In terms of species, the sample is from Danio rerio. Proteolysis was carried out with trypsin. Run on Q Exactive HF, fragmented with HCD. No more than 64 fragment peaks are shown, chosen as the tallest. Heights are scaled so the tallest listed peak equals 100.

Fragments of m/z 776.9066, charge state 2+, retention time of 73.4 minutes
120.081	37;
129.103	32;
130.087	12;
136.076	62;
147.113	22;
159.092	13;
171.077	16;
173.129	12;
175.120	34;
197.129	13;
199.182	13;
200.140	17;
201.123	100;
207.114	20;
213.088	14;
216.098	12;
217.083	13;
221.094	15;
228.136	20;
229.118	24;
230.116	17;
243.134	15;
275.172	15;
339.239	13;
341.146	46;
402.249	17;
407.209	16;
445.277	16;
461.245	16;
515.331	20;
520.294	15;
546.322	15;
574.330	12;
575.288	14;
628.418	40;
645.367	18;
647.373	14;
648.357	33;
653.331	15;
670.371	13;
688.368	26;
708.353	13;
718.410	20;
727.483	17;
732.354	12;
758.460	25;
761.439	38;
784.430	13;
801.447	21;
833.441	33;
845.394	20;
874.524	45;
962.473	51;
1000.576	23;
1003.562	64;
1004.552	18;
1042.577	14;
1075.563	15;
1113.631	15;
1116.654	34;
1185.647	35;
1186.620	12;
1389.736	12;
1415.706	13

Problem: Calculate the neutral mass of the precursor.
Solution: Taking the proton mass 1.00728 off the m/z and then multiplying by 2 gives 1551.799 Da.

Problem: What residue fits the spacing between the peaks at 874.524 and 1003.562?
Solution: It works out to 129.038, which fits glutamate (E) (residue mass 129.043).

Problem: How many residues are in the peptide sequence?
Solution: Residues: 13.

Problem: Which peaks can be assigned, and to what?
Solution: 136.076 -> imm Y, 175.120 -> y1, 221.094 -> b2, 407.209 -> y3, 520.294 -> y4, 648.357 -> y5, 761.439 -> y6, 874.524 -> y7, 1003.562 -> y8, 1116.654 -> y9

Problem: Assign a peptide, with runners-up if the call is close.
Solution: YGSELELLQIMTR, near certain
Probable co-eluting peptide: NLSM(ox)LIILPDQIEDATTGLQK (3+, m/z 777.08): 147.113 -> y1, 228.136 -> b2, 275.172 -> y2, 445.277 -> y4, 575.288 -> b5, 647.373 -> y6, 718.410 -> y7, 833.441 -> y8, 1075.563 -> y10, 1415.706 -> y13